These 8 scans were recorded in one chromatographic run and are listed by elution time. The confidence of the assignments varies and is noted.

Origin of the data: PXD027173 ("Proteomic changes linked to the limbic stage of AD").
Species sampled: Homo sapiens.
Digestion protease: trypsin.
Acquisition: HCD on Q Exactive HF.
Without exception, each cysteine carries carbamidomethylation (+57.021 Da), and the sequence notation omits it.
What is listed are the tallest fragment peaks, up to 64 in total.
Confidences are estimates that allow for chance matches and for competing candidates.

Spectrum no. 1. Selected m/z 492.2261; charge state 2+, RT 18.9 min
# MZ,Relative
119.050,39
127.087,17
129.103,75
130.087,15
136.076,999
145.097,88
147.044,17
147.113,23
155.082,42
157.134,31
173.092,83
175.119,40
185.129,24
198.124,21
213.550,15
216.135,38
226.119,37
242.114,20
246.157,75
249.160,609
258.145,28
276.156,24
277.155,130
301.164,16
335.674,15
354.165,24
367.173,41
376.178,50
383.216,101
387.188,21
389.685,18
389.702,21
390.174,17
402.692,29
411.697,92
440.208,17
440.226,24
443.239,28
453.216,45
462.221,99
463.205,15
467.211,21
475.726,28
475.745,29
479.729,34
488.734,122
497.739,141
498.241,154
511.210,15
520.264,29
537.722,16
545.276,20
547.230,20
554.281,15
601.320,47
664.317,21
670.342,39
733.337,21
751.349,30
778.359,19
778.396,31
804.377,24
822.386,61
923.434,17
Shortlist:
1) SKS[+79.9663]PVEEK (confidence 0.70)
Labelled peaks: 129.103 y1-H2O, 601.320 y5, 670.342 y6-H3PO4, 216.135 b2, 258.145 y2-H2O, 443.239 prec-H3PO4(2+), 276.156 y2, 147.113 y1, 387.188 y3-H2O, 198.124 b2-H2O, 301.164 y5(2+), 130.087 y1-NH3, 335.674 y6-H3PO4(2+)

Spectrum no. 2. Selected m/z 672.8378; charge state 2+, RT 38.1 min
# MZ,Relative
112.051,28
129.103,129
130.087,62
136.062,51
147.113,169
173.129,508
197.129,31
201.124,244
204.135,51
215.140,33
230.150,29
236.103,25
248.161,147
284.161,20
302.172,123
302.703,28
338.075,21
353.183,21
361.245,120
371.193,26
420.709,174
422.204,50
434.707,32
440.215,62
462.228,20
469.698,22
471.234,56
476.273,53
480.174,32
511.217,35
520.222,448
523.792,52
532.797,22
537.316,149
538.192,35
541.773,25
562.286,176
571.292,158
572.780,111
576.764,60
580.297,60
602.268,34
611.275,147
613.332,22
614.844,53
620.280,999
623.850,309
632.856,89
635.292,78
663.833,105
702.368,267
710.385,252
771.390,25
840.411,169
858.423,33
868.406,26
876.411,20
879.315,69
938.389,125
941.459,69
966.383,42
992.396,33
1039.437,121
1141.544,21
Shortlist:
1) VTPRT[+79.9663]PPPSQGK (confidence 0.75)
Labelled peaks: 173.129 a2, 623.850 prec-H3PO4(2+), 710.385 y7, 201.124 b2, 147.113 y1, 537.316 b5-H3PO4, 129.103 y1-H2O, 572.780 y10(2+), 663.833 prec-H2O(2+), 635.292 b5, 130.087 y1-NH3, 523.792 y10-H3PO4(2+), 204.135 y2, 613.332 y6, 1141.544 b10

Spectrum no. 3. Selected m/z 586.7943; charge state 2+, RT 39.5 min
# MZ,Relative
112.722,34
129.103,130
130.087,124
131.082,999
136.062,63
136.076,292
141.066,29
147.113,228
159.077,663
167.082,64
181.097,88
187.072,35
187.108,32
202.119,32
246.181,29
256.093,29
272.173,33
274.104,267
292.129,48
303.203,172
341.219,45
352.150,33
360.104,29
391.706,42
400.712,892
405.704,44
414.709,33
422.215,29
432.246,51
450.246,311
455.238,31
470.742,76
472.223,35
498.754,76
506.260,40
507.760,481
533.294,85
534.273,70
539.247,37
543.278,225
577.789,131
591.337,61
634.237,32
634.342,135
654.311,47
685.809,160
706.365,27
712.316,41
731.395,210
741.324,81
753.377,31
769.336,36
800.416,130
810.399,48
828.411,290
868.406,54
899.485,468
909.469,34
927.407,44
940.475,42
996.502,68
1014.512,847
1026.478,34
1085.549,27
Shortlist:
1) SADVS[-18.0106]PTTEGVK (confidence 0.90)
Molecular formula: C49H81N13O20
Bonds covered: 11 of 11
Labelled peaks: 131.082 a2, 400.712 y8(2+), 1014.512 y10, 159.077 b2, 507.760 y10(2+), 899.485 y9, 450.246 y9(2+), 274.104 b3, 147.113 y1, 543.278 y11(2+), 731.395 y7, 303.203 y3, 634.342 y6, 577.789 prec-H2O(2+), 129.103 y1-H2O, 800.416 y8, 130.087 y1-NH3, 533.294 y5, 498.754 y10-H2O(2+), 534.273 y11-H2O(2+), 996.502 y10-H2O, 167.082 internal S[-18.0106]P, 432.246 y4, 927.407 b10, 391.706 y8-H2O(2+), 539.247 b6, 187.072 internal AD, 1026.478 b11, 256.093 b3-H2O, 141.066 b2-H2O, 246.181 y2, 1085.549 y11

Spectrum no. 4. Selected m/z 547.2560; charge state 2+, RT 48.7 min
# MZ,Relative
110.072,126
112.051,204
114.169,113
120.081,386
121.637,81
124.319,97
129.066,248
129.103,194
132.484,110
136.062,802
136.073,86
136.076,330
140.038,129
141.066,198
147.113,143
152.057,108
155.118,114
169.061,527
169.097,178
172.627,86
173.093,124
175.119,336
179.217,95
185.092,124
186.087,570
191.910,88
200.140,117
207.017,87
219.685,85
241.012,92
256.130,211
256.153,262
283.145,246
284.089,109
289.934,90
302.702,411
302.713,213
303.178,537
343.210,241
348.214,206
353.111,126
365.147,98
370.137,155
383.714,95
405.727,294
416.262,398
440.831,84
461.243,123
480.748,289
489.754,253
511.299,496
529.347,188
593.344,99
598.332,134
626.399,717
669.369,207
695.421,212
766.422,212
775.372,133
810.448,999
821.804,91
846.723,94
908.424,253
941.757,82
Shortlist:
1) GQDS[+79.9663]PLLQR (confidence 0.99)
Molecular formula: C42H73N14O18P
Bonds covered: 6 of 8
Labelled peaks: 810.448 y7-H3PO4, 626.399 y5, 186.087 b2, 303.178 y2, 169.061 b2-NH3, 416.262 y3, 175.119 y1, 405.727 y7-H3PO4(2+), 908.424 y7, 695.421 y6-H3PO4, 348.214 y6-H3PO4(2+), 529.347 y4, 370.137 b4-H3PO4, 284.089 b3-NH3

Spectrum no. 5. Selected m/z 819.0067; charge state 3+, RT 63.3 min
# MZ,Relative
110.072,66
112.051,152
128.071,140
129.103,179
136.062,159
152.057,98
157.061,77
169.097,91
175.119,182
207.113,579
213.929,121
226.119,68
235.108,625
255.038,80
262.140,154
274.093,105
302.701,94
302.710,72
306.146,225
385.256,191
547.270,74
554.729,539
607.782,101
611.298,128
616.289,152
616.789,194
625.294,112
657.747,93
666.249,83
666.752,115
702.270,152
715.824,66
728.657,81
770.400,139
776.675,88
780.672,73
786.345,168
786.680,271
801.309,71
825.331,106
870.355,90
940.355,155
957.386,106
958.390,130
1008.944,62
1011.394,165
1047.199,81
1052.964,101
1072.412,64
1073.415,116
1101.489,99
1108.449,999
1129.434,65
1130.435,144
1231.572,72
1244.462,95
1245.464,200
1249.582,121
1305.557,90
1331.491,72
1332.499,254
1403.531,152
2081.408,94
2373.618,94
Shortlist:
1) SS[+79.9663]PSTVIHGANSEPADSTEMDDK (confidence 0.65)
2) S[+79.9663]SPSTVIHGANSEPADSTEMDDK (confidence 0.25)
Labelled peaks, taking the likeliest candidate: 1108.449 y10, 554.729 y10(2+), 786.680 prec-H3PO4(3+) 13C, 129.103 y1-H2O, 786.345 prec-H3PO4(3+), 1011.394 y9, 940.355 y8, 262.140 y2, 1249.582 b13-H3PO4, 625.294 b13-H3PO4(2+), 825.331 y7, 255.038 b2, 157.061 b2-H3PO4, 110.072 H immonium, 1008.944 y19(2+)

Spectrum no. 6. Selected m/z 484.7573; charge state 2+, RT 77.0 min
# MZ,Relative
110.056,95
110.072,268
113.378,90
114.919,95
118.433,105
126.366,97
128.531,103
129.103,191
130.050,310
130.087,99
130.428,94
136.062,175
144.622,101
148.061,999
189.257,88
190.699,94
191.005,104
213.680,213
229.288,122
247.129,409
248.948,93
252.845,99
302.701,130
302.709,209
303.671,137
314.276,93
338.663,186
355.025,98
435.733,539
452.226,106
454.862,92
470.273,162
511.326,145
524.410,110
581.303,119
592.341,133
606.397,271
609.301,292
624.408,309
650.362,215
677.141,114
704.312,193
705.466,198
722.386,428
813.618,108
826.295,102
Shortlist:
1) KTS[+79.9663]LVIVE (confidence 0.40)
2) KT[+79.9663]SLVIVE (confidence 0.25)
Labelled peaks, taking the likeliest candidate: 148.061 y1, 722.386 b6, 247.129 y2, 130.050 y1-H2O, 624.408 b6-H3PO4, 609.301 b5, 511.326 b5-H3PO4, 581.303 a5

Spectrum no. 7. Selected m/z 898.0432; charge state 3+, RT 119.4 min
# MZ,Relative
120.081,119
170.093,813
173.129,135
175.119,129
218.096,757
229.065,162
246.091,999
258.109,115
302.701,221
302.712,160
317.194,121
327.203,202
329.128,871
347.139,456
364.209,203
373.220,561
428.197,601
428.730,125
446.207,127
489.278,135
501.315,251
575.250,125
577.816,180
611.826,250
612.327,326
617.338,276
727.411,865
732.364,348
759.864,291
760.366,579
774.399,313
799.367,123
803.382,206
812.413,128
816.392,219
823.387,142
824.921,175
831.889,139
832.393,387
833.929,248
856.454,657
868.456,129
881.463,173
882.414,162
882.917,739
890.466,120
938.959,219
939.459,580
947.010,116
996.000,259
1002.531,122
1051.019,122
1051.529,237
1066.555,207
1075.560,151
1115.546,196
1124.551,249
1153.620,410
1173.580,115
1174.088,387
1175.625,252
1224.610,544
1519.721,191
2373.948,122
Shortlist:
1) VLNICSDDELGS[+79.9663]EEDGFDGATAAAR (confidence 0.50)
2) VLNICS[+79.9663]DDELGSEEDGFDGATAAAR (confidence 0.35)
Labelled peaks, taking the likeliest candidate: 732.364 y8, 617.338 y7, 327.203 b3, 489.278 y5, 175.119 y1, 317.194 y3, 120.081 F immonium

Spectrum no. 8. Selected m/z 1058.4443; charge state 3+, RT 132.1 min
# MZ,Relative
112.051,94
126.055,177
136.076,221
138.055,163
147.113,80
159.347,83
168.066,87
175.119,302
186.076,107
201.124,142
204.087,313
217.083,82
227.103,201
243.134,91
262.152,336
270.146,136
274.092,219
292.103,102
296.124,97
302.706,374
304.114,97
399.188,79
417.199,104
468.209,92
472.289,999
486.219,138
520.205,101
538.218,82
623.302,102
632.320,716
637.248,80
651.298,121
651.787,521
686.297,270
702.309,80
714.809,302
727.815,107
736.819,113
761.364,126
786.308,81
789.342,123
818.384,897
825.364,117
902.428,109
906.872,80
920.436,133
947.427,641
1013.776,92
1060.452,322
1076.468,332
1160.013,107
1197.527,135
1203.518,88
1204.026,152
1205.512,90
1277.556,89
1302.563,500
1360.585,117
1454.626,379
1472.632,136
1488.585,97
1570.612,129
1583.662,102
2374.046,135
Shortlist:
1) ISSESFSSLGSDYLETS[+79.9663]PEEEGECPLSR at M+1 (confidence 0.98)
Molecular formula: C129H199N32O57PS
Bonds covered: 17 of 27
Labelled peaks: 472.289 y4, 818.384 y7, 632.320 y5, 947.427 y8, 651.787 y11(2+), 1302.563 y11, 262.152 y2, 1076.468 y9, 175.119 y1, 686.297 y12-H3PO4(2+), 136.076 Y immonium, 227.103 internal PE, 201.124 b2, 486.219 b5-H2O, 1472.632 y13-H3PO4, 270.146 b3-H2O, 1197.527 b12, 920.436 b9-H2O, 1570.612 y13, 761.364 y6, 651.298 b6, 1360.585 b13, 825.364 b8, 736.819 y13-H3PO4(2+), 417.199 b4, 623.302 a6, 304.114 internal SSE, 243.134 internal LE, 1205.512 y10, 217.083 internal SE, 906.872 y15(2+), 399.188 b4-H2O